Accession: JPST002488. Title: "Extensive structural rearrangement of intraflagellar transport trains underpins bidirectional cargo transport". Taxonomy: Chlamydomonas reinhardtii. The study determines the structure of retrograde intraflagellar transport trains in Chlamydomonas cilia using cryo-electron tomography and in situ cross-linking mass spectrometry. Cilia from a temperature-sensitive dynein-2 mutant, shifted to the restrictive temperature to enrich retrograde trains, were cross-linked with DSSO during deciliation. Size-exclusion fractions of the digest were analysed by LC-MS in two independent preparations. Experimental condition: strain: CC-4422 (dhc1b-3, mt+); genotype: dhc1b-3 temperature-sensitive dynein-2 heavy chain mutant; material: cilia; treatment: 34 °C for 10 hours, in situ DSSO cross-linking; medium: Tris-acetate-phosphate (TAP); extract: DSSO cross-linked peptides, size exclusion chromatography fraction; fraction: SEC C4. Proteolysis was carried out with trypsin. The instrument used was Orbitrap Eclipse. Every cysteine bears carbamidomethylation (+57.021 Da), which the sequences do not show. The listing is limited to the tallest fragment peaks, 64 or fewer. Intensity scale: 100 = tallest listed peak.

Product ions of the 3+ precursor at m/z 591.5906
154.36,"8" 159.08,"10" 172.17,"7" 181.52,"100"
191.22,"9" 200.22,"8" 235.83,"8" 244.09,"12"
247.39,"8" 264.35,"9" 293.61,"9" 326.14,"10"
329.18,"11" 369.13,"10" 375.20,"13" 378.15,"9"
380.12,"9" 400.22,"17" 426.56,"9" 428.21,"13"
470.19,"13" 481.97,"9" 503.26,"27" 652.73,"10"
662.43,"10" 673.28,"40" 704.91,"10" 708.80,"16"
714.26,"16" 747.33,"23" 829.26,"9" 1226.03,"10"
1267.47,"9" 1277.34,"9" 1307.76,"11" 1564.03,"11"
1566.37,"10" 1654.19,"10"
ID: GEGLAPGEDAEDEGAGGNK
Match probability: 0.90
Mods: none | Molecular formula: C70H109N21O33 | Bond coverage: 6 of 18 | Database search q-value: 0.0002 | Protein: Intraflagellar transport protein 122 homolog (IFT122, H9CTG6)
Ion assignments: 673.28 [y(14)++] | 503.26 [y(6)] | 747.33 [y(8)] | 400.22 [a(5)] | 708.80 [y(15)++] | 375.20 [y(4)] | 470.19 [int(PGEDA)] | 428.21 [b(5)] | 244.09 [b(3)] | 159.08 [a(2)]